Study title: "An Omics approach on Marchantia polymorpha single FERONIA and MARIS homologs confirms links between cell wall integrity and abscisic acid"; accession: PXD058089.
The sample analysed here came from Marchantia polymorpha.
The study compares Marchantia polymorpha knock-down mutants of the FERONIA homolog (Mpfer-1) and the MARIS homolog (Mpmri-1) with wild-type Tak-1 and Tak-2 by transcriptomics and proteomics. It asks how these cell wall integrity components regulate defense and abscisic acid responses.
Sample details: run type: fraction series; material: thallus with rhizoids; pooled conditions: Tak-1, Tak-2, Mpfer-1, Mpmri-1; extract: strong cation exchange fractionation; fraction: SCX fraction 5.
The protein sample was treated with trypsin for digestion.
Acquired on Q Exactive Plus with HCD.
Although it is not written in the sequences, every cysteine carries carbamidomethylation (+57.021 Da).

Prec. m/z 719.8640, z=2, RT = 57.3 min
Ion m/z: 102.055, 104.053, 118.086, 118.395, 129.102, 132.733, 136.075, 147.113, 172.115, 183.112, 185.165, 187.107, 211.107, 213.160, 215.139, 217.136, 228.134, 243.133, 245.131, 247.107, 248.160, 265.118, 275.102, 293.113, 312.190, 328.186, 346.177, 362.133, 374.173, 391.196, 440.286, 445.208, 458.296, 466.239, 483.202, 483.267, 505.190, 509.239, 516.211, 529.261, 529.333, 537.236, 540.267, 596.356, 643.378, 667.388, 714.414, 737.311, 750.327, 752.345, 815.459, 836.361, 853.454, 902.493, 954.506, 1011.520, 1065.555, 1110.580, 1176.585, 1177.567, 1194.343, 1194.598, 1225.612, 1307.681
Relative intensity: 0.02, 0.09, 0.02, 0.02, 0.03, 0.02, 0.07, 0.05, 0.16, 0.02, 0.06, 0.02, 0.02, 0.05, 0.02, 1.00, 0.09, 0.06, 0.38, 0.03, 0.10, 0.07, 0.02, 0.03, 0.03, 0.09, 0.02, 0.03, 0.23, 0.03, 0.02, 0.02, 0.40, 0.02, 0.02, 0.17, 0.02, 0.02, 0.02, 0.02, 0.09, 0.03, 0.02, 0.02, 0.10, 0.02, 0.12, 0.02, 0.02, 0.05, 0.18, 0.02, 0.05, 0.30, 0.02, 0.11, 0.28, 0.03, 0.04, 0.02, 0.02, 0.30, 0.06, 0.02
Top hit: MIEYSTANAPLTK [very high]
Modifications: none
Molecular formula: C63H103N15O21S
Mass error: -2.7 ppm
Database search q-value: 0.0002
Order taken from the database: P10-L11
Fragment annotation: 147.113 = y1, 248.160 = y2, 458.296 = y4, 529.333 = y5, 643.378 = y6, 714.414 = y7, 815.459 = y8, 902.493 = y9, 1065.555 = y10, 1194.598 = y11, 1307.681 = y12, 245.131 = b2, 374.173 = b3, 537.236 = b4, 129.102 = y1-H2O, 440.286 = y4-H2O, 1176.585 = y11-H2O, 1177.567 = y11-NH3, 217.136 = a2, 346.177 = a3, 509.239 = a4, 215.139 = internal LT, 243.133 = internal IE, 265.118 = internal EY-CO, 275.102 = internal EY-H2O, 293.113 = internal EY, 312.190 = internal PLT, 102.055 = imm. E, 104.053 = imm. M, 136.075 = imm. Y
Likely co-fragmented peptide: IVDVGTGEALPPNR/2 at m/z 719.39, with 213.160 = b2, 328.186 = b3, 483.267 = y4, 667.388 = y6, 853.454 = y8, 1011.520 = y10, 1225.612 = y12